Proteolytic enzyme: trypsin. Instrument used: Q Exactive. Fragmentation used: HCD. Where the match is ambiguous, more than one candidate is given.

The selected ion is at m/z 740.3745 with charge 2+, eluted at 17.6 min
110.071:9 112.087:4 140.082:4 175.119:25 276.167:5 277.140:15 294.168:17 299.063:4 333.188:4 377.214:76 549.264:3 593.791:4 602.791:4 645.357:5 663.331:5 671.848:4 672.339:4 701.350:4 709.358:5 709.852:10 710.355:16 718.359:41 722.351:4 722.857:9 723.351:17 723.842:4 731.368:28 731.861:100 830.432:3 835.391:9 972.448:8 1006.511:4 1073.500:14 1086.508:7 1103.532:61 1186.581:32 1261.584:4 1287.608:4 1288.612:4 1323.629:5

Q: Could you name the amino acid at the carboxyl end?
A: It is arginine (R).

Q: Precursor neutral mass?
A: (m/z − 1.00728) × 2 = 1478.734 Da.

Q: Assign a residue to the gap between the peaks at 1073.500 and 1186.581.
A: Spacing 113.081 -> leucine or isoleucine (L/I), residue mass 113.084.

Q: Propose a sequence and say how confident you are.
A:
1. HRITHGQTGDTTR [99%]

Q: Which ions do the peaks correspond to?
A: imm H 110.07 | imm R-NH3 112.09 | y1 175.12 | y2 276.17 | b2-NH3 277.14 | b2 294.17 | y3 377.21 | y5 549.26 | y11^2 593.79 | b11^2 602.79 | b5 645.36 | y12-NH3^2 663.33 | y12^2 671.85 | precursor-H2O^2 731.37 | precursor-NH3^2 731.86 | b7 830.43 | y8 835.39 | y9 972.45 | y10 1073.50 | b10-NH3 1086.51 | b10 1103.53 | y11 1186.58 | b12-H2O 1287.61 | b12-NH3 1288.61

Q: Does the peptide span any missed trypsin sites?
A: 1: after R2.